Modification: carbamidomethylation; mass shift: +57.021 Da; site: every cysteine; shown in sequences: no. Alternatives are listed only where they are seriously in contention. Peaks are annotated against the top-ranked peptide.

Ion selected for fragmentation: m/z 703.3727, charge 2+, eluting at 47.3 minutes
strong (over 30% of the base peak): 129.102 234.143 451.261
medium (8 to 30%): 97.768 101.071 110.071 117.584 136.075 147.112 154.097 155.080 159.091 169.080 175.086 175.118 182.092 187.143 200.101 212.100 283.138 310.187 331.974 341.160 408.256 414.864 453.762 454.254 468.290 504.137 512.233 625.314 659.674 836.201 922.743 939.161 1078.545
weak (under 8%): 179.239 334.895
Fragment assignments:
101.071,a1
129.102,y1-H2O
136.075,immonium Y
147.112,y1
159.091,immonium W
182.092,b2-H2O
200.101,b2
234.143,y2
310.187,b3-H2O
341.160,internal-PGW
512.233,y4
625.314,y5
1078.545,y9
Possible identities:
1) QAKPGWLLYDSK [99%]
Modified residues: none; Molecular formula: C66H100N16O18; Precursor error: -6.6 ppm; Intensity explained: 49%; Backbone bonds with an ion: 6 of 11; From protein: ATP-binding protein (NITMOv2_0506, A0A0K2G8N2); Protein positions: 38-49; Taxon: Nitrospira moscoviensis; Measured neutral mass: 1404.731 Da; Residues whose order the peaks leave open: Q1-A2, P4-L7, Y9-D10

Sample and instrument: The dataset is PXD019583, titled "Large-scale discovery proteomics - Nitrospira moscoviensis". The sample is from Nitrospira moscoviensis. Sample details: run type: fraction series; strain: M-1; genome: NZ_CP011801.1; material: cells; medium: NOB mineral salts medium with nitrite; setting: membrane bioreactor, steady state; extract: soluble protein fraction, high pH reversed-phase fractionated; fraction: high pH fraction 5. Proteins were subjected to digestion with trypsin. Recorded on Q Exactive.